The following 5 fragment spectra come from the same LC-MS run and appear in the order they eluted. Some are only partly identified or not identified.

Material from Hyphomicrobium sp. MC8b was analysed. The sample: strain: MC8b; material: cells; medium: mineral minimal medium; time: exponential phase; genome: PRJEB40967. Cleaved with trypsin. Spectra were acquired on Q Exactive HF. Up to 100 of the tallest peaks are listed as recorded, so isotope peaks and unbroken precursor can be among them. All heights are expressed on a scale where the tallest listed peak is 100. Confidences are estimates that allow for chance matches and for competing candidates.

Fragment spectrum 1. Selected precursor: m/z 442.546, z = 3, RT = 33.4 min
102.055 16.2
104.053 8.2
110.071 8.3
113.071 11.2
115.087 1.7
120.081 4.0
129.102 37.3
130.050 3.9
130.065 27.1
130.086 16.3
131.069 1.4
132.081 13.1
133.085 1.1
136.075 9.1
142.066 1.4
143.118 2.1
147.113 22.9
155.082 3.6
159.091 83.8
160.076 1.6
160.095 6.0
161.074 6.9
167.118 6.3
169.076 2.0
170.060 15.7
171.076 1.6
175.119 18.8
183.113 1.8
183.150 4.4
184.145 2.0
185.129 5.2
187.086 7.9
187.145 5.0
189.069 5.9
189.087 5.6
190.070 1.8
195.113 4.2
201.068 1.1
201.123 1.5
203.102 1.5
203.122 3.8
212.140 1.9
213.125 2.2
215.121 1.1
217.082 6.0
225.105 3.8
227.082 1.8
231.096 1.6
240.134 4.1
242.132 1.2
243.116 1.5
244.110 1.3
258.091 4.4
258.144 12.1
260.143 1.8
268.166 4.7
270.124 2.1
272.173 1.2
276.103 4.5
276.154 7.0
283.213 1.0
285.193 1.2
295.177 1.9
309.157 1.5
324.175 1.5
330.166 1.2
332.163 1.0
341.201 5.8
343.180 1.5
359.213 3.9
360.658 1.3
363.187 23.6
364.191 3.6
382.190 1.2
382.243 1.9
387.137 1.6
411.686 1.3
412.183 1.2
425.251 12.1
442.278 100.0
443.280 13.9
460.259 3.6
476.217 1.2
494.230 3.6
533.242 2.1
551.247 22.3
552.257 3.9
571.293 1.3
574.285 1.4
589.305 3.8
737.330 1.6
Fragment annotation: none made
Possible sequences: no reliable match

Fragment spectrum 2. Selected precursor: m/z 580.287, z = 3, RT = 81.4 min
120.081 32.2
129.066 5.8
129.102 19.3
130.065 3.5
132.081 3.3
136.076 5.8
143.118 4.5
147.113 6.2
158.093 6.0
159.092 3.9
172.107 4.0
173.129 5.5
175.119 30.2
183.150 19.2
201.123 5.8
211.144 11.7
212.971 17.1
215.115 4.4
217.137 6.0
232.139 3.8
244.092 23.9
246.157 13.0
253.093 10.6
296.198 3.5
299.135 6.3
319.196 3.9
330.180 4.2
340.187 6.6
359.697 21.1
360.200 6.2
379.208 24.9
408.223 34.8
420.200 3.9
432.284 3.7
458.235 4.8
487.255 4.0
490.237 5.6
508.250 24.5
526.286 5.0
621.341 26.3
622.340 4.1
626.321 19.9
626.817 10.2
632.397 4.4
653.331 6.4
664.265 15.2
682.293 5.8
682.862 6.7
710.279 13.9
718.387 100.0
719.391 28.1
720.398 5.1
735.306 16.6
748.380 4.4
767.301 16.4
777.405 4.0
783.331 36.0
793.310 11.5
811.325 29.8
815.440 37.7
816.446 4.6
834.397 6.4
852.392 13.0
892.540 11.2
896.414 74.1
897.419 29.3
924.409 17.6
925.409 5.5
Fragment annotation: 175.119 y1, 232.139 y2, 379.208 y3, 508.250 y4, 718.387 y6, 359.697 y6++, 815.440 y7, 408.223 y7++, 626.321 y11++, 682.862 y12++, 748.380 y13++, 129.066 b2, 244.092 b3, 710.279 b7, 811.325 b8, 924.409 b9, 158.093 y1-NH3, 215.115 y2-NH3, 490.237 y4-H2O, 793.310 b8-H2O, 783.331 a8, 896.414 a9, 183.150 internal-LP-CO, 211.144 internal-LP, 340.187 internal-PLE, 487.255 internal-PLEF, 120.081 Imm-F, 360.200 y6++ iso1, 626.817 y11++ iso1, 719.391 y6 iso1, 720.398 y6 iso2, 816.446 y7 iso1, 897.419 a9 iso1, 925.409 b9 iso1
Possible sequences:
1) AGDMIAETLPPLEFGR plus a sodium ion in place of a proton (+21.982 Da), site not determined: 90%

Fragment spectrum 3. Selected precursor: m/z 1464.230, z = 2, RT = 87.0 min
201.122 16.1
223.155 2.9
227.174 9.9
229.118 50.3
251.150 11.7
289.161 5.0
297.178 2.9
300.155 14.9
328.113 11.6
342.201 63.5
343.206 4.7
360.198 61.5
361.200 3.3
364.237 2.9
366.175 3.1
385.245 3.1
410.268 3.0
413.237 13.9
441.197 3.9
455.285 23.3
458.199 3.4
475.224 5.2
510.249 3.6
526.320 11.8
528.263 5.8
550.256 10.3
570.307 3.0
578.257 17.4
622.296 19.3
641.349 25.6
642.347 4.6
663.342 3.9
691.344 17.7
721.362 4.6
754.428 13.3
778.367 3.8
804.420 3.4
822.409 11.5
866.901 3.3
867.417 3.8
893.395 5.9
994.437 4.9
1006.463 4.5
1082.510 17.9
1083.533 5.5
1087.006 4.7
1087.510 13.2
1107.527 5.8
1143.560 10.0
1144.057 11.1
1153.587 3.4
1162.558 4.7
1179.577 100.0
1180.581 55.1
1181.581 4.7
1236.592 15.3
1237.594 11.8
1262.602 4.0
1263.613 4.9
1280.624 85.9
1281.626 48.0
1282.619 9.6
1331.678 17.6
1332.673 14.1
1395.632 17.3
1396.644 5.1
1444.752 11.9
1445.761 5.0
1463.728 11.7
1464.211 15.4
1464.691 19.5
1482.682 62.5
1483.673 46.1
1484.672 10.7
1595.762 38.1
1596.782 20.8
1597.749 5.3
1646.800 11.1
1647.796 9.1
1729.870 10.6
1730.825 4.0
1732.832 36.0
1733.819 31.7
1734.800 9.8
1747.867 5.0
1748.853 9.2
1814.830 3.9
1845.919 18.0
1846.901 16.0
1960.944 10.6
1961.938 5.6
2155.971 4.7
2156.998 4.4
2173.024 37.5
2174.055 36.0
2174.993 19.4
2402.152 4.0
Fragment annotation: 289.161 y2, 360.198 y3, 475.224 y4, 622.296 y5, 721.362 y6, 822.409 y7, 1082.510 y9, 1179.577 y10, 1280.624 y11, 1395.632 y12, 1482.682 y13, 1595.762 y14, 1732.832 y15, 866.901 y15++, 1845.919 y16, 1960.944 y17, 2173.024 y19, 1087.006 y19++, 1143.560 y20++, 1236.592 y22++, 229.118 b2, 342.201 b3, 455.285 b4, 526.320 b5, 641.349 b6, 754.428 b7, 1331.678 b12, 1444.752 b13, 1646.800 b15, 1747.867 b16, 458.199 y4-NH3, 1162.558 y10-NH3, 1262.602 y11-H2O, 1263.613 y11-NH3, 2155.971 y19-NH3, 1729.870 b16-H2O, 201.122 a2, 1463.728 precursor++, 223.155 internal-IH-CO, 227.174 internal-LL, 251.150 internal-IH, 300.155 internal-LAD, 328.113 internal-PDD, 366.175 internal-DIH, 413.237 internal-LLAD, 441.197 internal-DLPD, 578.257 internal-PDDIH, 343.206 b3 iso1, 361.200 y3 iso1, 642.347 b6 iso1, 1087.510 y19++ iso1, 1144.057 y20++ iso1, 1180.581 y10 iso1, 1181.581 y10 iso2, 1281.626 y11 iso1, 1282.619 y11 iso2, 1332.673 b12 iso1, 1396.644 y12 iso1, 1445.761 b13 iso1, 1483.673 y13 iso1, 1484.672 y13 iso2, 1647.796 b15 iso1, 1961.938 y17 iso1
Possible sequences:
1) DLLLADLPDDIHLSDTPPYTVFDANR picked at isotope +1: 99%
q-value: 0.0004

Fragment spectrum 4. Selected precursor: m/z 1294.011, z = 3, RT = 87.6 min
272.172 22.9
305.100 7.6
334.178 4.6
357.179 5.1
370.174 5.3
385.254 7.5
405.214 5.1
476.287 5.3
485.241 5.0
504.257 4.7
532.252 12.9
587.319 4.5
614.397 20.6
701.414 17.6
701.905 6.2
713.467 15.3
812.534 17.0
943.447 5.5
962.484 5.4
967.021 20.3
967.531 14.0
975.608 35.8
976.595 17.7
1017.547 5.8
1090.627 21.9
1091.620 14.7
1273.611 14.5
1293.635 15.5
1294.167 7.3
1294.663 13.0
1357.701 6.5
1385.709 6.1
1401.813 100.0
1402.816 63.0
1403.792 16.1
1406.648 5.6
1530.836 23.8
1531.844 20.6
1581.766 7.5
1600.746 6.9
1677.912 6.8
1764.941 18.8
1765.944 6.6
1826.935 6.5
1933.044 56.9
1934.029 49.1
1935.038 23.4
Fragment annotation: 272.172 y2, 385.254 y3, 614.397 y5, 713.467 y6, 812.534 y7, 975.608 y8, 1090.627 y9, 1401.813 y12, 701.414 y12++, 1530.836 y13, 1677.912 y14, 1764.941 y15, 1933.044 y17, 967.021 y17++, 1017.547 y18++, 962.484 b9, 587.319 b6-H2O, 357.179 internal-NEI, 967.531 y17++ iso1, 1402.816 y12 iso1, 1531.844 y13 iso1, 1765.944 y15 iso1
Possible sequences:
1) LAVGYTLDEIQNEITGGATPASFEPTIDYVVTKIPR picked at isotope +1: 85%
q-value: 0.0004

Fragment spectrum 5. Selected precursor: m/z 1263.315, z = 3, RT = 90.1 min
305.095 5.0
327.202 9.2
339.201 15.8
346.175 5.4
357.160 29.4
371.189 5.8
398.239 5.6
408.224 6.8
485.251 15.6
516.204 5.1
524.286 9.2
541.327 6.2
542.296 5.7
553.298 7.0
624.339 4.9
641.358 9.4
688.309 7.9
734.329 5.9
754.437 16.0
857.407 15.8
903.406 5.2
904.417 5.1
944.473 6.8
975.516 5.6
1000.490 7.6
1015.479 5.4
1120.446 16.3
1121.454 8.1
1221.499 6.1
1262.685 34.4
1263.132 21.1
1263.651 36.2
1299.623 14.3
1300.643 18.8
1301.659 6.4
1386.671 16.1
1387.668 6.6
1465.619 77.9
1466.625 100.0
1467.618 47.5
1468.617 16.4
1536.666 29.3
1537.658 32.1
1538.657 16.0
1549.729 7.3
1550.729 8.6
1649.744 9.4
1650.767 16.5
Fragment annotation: 524.286 y4, 1299.623 y11, 1386.671 y12, 1549.729 y13, 327.202 b3, 398.239 b4, 542.296 b6, 641.358 b7, 754.437 b8, 624.339 b7-NH3, 1387.668 y12 iso1, 1550.729 y13 iso1
Possible sequences:
1) NVLASGVIPQISVIMGPC(cam)AGGDVYSPAMTDFIFMVK picked at isotope +3: 85%
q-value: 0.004